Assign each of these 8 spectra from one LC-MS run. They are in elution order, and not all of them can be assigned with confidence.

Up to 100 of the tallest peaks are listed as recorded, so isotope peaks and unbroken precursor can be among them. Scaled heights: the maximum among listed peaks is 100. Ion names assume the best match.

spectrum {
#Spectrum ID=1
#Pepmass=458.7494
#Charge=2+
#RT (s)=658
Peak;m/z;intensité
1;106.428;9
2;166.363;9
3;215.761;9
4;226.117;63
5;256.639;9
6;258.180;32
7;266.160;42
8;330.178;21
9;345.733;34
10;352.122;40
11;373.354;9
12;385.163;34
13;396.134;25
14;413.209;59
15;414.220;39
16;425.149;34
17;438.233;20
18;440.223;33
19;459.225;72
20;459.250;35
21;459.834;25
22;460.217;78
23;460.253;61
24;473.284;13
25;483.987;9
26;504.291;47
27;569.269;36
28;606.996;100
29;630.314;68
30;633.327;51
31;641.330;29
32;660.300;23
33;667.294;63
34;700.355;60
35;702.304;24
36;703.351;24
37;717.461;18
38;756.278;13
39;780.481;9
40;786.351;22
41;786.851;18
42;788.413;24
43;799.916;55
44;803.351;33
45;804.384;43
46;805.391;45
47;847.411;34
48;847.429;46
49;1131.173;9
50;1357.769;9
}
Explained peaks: none
Match: none found

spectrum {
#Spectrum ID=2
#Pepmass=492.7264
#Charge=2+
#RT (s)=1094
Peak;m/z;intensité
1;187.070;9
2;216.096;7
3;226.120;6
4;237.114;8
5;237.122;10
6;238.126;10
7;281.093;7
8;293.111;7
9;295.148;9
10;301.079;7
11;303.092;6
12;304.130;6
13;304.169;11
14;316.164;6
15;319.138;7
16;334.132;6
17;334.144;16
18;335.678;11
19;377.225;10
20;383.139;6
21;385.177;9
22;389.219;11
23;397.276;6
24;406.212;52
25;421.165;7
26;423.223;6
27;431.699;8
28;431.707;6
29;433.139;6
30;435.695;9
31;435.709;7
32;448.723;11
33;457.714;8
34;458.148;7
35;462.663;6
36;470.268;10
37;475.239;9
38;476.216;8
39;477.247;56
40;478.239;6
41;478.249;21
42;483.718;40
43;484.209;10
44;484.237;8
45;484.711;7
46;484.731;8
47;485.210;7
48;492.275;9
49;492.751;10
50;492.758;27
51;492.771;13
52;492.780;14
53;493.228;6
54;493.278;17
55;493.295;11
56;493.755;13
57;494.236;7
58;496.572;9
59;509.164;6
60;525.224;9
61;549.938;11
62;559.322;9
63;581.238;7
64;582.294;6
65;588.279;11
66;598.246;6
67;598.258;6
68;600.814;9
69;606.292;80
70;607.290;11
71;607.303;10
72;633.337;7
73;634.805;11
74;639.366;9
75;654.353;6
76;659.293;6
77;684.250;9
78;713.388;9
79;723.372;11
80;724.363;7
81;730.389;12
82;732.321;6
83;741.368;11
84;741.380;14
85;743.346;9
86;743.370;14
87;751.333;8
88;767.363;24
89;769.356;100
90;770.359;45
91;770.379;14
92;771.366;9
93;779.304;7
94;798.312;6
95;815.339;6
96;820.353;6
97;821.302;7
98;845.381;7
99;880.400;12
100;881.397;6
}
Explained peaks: 406.212 y4, 477.247 y5 +A, 606.292 y6 +E, 769.356 y7 +Y, 385.177 y7^2, 435.709 y8^2 +T, 216.096 b2 +NT, 588.279 y6-H2O, 751.333 y7-H2O, 821.302 b8-NH3, 483.718 parent-H2O^2, 484.209 parent-NH3^2, 478.249 y5 13C, 484.711 parent-NH3^2 13C, 485.210 parent-NH3^2 13C2, 607.290 y6 13C, 770.359 y7 13C, 771.366 y7 13C2
Match: NTYEAGMAK
Reliability: strong

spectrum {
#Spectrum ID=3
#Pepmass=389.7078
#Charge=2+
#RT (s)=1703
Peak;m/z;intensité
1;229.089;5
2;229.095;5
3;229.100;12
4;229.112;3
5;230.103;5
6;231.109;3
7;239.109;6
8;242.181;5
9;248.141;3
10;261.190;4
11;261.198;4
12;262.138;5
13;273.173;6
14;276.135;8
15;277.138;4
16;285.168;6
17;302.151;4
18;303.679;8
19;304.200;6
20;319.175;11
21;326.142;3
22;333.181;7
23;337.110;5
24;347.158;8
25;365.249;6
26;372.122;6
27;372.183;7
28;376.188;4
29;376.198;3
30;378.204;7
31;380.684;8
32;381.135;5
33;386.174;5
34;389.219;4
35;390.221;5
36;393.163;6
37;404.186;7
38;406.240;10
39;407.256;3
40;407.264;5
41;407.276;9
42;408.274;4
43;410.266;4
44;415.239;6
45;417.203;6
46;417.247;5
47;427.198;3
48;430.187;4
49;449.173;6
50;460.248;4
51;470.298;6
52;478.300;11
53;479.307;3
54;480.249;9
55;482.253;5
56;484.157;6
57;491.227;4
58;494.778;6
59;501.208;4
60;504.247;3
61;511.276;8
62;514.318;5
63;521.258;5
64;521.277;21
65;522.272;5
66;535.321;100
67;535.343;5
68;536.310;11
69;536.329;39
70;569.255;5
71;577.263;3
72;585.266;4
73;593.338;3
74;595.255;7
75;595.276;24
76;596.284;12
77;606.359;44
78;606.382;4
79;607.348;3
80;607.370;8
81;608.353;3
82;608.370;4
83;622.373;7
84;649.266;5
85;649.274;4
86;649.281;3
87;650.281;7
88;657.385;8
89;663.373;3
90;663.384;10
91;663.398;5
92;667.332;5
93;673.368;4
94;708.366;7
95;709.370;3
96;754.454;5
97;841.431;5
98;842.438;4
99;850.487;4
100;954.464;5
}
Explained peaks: 407.264 y3 +FIK, 478.300 y4 +A, 535.321 y5 +G, 606.359 y6 +A, 303.679 y6^2, 663.384 y7 +G, 501.208 b6-H2O, 276.135 int(GAF), 389.219 int(GAFI), 479.307 y4 13C, 536.329 y5 13C
Match: DGAGAFIK
Reliability: moderate

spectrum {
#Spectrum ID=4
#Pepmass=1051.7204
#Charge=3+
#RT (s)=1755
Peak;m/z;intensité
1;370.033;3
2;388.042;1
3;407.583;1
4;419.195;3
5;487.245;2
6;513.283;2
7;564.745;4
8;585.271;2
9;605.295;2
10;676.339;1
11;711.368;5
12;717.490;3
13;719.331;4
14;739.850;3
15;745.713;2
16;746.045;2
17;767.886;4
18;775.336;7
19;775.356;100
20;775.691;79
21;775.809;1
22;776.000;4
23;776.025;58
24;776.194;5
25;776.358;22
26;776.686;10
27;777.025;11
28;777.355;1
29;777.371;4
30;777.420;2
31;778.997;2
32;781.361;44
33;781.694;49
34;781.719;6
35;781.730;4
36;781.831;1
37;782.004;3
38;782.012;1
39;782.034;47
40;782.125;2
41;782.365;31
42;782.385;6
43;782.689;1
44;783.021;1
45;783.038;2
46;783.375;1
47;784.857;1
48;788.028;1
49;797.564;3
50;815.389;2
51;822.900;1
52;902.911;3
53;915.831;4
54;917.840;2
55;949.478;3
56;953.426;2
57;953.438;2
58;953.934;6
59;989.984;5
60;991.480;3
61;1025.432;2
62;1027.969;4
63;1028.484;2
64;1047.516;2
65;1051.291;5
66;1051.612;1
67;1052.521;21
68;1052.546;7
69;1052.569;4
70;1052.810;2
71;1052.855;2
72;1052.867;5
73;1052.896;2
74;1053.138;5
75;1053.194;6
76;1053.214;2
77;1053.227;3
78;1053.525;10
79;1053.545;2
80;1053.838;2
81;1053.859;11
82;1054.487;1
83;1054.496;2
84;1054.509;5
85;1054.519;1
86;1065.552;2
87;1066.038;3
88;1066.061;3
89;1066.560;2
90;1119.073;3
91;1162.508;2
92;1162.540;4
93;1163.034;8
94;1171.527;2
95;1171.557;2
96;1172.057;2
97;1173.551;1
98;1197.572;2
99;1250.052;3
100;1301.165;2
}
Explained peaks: none
Match: no confident match

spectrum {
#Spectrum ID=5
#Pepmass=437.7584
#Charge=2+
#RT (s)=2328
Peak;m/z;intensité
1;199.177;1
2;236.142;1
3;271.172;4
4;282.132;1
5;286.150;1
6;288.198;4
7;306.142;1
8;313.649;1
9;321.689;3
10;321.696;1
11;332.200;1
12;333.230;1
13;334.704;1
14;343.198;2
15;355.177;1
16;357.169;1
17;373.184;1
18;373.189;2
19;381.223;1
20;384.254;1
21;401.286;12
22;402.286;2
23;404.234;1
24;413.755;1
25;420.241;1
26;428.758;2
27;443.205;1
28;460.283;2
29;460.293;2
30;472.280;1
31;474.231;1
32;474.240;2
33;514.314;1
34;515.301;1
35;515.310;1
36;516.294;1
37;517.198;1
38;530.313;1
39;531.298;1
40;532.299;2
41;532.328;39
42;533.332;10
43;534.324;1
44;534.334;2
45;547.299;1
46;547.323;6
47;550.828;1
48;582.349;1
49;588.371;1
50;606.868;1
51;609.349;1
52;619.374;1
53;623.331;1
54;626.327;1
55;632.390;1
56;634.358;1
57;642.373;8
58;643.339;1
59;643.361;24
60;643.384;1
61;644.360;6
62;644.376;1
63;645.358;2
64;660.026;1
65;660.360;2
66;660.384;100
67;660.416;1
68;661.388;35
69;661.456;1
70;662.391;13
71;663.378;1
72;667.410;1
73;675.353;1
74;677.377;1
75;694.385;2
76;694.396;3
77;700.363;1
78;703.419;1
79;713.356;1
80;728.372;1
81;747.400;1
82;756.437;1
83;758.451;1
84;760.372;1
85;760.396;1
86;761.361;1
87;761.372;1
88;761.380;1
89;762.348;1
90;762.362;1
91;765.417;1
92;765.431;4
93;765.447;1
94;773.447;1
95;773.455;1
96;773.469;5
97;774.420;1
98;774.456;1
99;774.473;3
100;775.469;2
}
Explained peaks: 401.286 y3 +LLR, 660.384 y5 +VC[+57.0215], 773.469 y6 +I, 474.240 b4, 271.172 y2-NH3, 643.361 y5-NH3, 756.437 y6-NH3, 428.758 parent-H2O^2, 373.189 int(IVC[+57.0215]), 402.286 y3 13C, 644.360 y5-NH3 13C, 645.358 y5-NH3 13C2, 661.388 y5 13C, 662.391 y5 13C2, 774.473 y6 13C
Match: TIVC[+57.0215]LLR
Reliability: moderate

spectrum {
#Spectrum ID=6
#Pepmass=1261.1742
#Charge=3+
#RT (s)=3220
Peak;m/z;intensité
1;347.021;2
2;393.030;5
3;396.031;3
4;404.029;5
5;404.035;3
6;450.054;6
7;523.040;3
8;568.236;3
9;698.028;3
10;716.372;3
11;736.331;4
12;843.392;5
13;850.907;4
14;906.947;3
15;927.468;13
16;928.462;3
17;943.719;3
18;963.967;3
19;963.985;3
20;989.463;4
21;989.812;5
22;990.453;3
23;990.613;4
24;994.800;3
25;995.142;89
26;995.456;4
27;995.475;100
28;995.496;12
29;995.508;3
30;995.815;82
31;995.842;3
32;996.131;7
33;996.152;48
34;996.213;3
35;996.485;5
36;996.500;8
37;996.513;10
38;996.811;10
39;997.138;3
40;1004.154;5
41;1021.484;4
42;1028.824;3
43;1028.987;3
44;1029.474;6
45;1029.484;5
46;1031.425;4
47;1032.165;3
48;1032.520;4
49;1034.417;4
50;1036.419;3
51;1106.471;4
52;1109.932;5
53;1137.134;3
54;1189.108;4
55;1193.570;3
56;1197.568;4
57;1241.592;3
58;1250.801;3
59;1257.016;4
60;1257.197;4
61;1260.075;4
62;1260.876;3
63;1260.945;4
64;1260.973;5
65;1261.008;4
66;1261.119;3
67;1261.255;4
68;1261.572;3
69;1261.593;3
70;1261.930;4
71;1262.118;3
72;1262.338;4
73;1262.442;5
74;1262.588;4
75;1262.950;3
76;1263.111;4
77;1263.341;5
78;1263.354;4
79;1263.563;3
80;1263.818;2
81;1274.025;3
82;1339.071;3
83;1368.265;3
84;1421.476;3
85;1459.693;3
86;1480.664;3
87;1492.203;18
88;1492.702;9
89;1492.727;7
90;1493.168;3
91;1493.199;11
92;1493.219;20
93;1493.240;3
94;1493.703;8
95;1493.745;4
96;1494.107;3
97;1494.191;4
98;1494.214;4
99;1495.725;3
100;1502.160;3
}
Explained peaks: none
Match: unknown

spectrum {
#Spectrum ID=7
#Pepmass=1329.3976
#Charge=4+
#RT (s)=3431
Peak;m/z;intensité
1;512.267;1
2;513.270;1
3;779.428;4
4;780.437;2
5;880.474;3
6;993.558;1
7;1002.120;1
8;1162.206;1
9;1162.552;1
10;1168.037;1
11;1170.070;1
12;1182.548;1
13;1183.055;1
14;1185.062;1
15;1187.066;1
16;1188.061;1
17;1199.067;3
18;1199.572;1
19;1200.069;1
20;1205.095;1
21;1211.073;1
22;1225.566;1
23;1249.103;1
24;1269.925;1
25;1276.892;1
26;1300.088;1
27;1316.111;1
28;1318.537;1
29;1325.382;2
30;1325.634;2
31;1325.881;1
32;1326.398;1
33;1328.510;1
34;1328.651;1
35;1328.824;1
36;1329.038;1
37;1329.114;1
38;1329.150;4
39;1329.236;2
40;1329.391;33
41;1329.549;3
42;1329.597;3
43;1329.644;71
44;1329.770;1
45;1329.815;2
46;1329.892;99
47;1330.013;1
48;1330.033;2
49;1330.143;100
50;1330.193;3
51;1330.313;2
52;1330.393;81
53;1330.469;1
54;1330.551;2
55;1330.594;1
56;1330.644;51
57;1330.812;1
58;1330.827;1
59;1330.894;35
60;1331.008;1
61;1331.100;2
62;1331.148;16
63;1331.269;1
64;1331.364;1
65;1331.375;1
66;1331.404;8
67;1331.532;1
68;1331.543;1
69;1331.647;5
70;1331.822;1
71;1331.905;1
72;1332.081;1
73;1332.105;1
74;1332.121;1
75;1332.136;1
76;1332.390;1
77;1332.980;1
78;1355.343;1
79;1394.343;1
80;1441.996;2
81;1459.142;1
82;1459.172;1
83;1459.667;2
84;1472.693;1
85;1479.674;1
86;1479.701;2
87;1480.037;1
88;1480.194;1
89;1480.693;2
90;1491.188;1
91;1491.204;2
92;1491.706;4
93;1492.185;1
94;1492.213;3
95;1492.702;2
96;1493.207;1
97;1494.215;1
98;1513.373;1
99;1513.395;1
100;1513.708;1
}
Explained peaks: none
Match: unidentified

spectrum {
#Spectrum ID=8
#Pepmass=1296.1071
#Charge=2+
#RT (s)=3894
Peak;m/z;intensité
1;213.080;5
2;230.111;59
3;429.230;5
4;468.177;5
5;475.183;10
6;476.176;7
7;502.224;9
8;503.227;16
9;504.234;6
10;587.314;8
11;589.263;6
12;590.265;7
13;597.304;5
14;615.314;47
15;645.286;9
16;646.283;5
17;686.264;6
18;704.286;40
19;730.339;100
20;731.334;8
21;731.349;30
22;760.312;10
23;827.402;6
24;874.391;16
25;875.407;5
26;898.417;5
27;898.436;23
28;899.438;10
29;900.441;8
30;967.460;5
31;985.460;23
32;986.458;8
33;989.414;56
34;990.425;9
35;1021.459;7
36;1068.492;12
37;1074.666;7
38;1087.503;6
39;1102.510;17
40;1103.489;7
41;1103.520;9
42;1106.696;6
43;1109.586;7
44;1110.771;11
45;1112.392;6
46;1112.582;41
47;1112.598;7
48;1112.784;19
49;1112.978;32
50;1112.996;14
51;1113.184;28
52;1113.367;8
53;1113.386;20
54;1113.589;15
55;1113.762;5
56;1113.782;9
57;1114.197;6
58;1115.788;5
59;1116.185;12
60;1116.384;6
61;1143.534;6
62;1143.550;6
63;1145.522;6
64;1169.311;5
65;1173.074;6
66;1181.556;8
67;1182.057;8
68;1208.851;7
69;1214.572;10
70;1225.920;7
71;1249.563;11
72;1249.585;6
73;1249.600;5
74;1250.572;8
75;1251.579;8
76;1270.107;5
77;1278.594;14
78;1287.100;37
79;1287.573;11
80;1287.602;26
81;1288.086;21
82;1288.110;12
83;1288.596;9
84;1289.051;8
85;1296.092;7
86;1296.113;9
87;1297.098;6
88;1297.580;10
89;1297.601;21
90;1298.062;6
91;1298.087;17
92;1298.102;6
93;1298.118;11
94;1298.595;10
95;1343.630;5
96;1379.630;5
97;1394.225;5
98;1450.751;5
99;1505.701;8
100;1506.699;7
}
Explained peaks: none
Match: no reliable match

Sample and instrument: Origin (species): Candidatus Lokiarchaeum ossiferum. Mild formaldehyde crosslinking, detergent lysis, anti-Lokiactin or IgG magnetic-bead IP; on-bead LysC/trypsin digestion, C18 StageTips; nanoLC (Aurora C18, 60 min gradient) on timsTOF HT in DDA-PASEF mode; FragPipe label-free quantification. Sample conditions: material: formaldehyde-crosslinked cell lysate; treatment: anti-Lokiactin antibody pull-down; extract: immunoprecipitation, on-bead digest. Cleaved with trypsin. Source instrument: timsTOF HT.